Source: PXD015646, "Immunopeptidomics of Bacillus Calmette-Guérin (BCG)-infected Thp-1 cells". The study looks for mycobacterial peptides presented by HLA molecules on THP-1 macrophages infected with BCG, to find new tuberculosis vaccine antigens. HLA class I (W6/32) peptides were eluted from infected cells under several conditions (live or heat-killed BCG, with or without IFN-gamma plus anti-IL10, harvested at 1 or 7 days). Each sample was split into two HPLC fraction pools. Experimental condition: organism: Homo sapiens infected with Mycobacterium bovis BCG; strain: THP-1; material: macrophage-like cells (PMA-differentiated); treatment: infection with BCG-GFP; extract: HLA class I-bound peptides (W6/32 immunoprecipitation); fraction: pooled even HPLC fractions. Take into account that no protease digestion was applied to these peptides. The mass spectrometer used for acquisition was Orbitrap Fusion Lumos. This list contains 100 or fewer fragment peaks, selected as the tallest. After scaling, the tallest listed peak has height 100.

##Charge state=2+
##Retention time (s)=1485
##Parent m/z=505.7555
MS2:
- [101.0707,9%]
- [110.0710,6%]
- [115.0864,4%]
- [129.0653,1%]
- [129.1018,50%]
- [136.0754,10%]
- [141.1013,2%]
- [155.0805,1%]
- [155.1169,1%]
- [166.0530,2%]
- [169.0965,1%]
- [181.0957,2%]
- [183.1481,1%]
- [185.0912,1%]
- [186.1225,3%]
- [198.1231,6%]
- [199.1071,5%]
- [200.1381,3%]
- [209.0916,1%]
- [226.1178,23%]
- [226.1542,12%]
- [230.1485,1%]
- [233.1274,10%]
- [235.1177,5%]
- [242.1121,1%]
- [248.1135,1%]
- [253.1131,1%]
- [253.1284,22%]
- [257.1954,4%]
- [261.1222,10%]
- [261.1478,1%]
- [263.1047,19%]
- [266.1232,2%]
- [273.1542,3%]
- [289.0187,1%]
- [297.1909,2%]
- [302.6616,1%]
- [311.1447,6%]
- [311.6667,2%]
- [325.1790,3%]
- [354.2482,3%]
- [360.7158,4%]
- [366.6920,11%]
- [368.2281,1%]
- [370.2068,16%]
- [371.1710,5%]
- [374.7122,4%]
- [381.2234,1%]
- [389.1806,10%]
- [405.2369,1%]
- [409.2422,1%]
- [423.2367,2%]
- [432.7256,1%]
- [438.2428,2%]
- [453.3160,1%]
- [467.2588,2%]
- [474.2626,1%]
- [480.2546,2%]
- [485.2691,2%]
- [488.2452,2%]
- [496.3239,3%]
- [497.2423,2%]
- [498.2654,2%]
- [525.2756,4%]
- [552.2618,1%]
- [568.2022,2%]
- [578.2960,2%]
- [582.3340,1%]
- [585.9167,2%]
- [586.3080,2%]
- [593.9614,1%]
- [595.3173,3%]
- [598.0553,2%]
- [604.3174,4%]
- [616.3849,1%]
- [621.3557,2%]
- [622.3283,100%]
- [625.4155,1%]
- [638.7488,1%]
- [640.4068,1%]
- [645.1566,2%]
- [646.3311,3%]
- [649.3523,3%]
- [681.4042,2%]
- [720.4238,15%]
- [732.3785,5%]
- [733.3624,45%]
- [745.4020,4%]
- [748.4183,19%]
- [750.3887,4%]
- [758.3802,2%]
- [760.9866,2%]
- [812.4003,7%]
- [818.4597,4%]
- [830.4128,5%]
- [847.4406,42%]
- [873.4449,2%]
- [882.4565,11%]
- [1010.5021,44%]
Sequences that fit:
- YPQPSGKPH (confidence 99%)
Calculated monoisotopic mass: 1009.4981 Da | Intensity explained: 64% | Bonds covered: 7 of 8 | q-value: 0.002 | Source protein: Transcription factor HIVEP3 (HIVEP3, Q5T1R4) | Residues: 1534-1542 | Neutral mass: 1009.496 Da | Order not fixed by the main ion series: P8-H9
Explained peaks: [(253.13, "y2"), (381.22, "y3"), (438.24, "y4"), (525.28, "y5"), (622.33, "y6"), (311.67, "y6++"), (750.39, "y7"), (847.44, "y8"), (261.12, "b2"), (389.18, "b3"), (758.38, "b7"), (235.12, "y2-H2O"), (604.32, "y6-H2O"), (302.66, "y6-H2O++"), (732.38, "y7-H2O"), (733.36, "y7-NH3"), (366.69, "y7-H2O++"), (830.41, "y8-NH3"), (371.17, "b3-H2O"), (233.13, "a2"), (497.24, "p-NH3++"), (1010.50, "p"), (185.09, "PS internal"), (186.12, "GK internal"), (198.12, "PQ-CO internal"), (226.12, "PQ internal"), (226.15, "KP internal"), (242.11, "PSG internal"), (273.15, "SGK internal"), (370.21, "PSGK internal"), (467.26, "PSGKP internal"), (595.32, "PQPSGK internal"), (101.07, "imm. Q"), (110.07, "imm. H"), (136.08, "imm. Y")]
Apparently also in the isolation window: GAHVRQVPM[Oxidation], 2+, precursor 505.76. Ions: b2 129.07, y1 166.05, y2 263.10, b3 266.12, y5 646.33, b6 649.35, y6 745.40, b7 748.42, y7 882.46